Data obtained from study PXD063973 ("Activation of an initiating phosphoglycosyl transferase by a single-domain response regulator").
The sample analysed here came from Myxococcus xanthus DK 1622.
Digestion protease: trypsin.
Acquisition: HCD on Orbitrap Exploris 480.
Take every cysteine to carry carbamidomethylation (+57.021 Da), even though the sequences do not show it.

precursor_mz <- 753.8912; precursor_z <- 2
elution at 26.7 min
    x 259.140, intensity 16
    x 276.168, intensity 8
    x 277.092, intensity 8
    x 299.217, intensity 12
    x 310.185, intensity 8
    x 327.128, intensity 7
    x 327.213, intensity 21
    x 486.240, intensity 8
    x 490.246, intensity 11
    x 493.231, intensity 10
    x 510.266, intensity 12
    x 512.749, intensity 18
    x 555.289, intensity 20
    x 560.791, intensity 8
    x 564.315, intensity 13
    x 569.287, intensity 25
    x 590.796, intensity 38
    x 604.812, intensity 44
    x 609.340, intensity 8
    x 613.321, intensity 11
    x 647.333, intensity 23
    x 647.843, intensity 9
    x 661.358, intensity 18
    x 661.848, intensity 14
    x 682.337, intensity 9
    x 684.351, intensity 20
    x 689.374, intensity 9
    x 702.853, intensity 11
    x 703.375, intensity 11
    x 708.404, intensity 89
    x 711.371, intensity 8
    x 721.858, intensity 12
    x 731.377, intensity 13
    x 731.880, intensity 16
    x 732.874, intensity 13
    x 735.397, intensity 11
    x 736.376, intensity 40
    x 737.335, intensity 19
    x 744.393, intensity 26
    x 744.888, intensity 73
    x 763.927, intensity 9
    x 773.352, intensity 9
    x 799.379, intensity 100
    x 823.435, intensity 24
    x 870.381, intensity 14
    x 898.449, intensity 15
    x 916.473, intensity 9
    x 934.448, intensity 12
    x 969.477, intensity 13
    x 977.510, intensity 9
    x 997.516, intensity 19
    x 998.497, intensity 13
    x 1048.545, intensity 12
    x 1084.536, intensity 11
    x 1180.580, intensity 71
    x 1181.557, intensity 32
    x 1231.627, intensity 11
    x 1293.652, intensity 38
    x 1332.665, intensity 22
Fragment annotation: 276.168 (y2 +TR), 510.266 (y4 +SF), 609.340 (y5 +V), 708.404 (y6 +V), 823.435 (y7 +D), 1180.580 (y10 +PME), 590.796 (y10²⁺), 1293.652 (y11 +L), 647.333 (y11²⁺), 327.213 (b3 +GRL), 684.351 (b6 +PME), 799.379 (b7 +D), 898.449 (b8 +V), 997.516 (b9 +V), 1084.536 (b10 +S), 1231.627 (b11 +F), 1332.665 (b12 +T), 259.140 (y2-NH3), 310.185 (b3-NH3), 299.217 (a3), 744.888 (precursor-H2O²⁺)
Leading candidate: GRLPMEDVVSFTR
Posterior probability: 99%
Close rivals: none found
Precursor mass error: +1.2 ppm; Share of listed intensity explained: 54%; Backbone bonds with an ion: 9 of 12; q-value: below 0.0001; Protein: Serine/threonine protein kinase (MXAN_6183, Q1CZ59); Protein's organism: Myxococcus xanthus; Neutral mass: 1505.768 Da; Order not shown by the fragments: G1-R2, P4-E6